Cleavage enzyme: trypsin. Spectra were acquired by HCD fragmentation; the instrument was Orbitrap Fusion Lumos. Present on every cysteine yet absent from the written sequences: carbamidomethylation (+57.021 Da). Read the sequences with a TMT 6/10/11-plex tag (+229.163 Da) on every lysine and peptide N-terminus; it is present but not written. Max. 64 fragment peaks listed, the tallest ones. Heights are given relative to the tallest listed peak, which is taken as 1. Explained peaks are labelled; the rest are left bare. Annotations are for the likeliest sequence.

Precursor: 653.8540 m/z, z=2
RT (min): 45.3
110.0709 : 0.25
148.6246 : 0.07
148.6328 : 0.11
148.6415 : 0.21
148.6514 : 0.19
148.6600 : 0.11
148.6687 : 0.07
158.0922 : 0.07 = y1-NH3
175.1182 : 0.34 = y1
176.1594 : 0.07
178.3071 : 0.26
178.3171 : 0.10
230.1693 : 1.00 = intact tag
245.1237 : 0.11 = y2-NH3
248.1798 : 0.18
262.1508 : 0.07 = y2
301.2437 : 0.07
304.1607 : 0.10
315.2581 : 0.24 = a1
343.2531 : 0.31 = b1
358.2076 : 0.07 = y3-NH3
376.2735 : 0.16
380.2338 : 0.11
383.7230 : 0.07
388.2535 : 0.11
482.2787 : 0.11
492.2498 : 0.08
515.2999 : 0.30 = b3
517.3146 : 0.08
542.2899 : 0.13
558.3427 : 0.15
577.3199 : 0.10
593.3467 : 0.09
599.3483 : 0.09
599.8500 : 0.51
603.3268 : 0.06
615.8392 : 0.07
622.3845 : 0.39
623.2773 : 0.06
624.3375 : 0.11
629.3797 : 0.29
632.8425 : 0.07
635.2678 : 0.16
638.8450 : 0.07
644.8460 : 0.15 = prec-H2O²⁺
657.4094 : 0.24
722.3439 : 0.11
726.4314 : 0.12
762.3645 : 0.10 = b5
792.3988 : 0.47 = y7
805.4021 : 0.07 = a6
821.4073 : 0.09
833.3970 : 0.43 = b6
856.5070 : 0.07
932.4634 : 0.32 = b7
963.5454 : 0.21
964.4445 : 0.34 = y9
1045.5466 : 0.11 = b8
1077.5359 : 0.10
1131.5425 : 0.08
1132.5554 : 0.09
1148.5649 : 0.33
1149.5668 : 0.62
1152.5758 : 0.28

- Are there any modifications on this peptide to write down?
  No modification to report.

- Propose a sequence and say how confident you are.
  IGDSCAVLSR, firm

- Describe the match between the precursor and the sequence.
  A theoretical m/z of 653.8530 puts the error at +1.6 ppm.

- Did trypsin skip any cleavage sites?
  No.

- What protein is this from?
  Protein phosphatase 2C 57 (PPH1, P49599), residues 178 to 187 (other genes whose proteins hold it: 4).

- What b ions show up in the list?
  b1, b3, b5, b6, b7 and b8.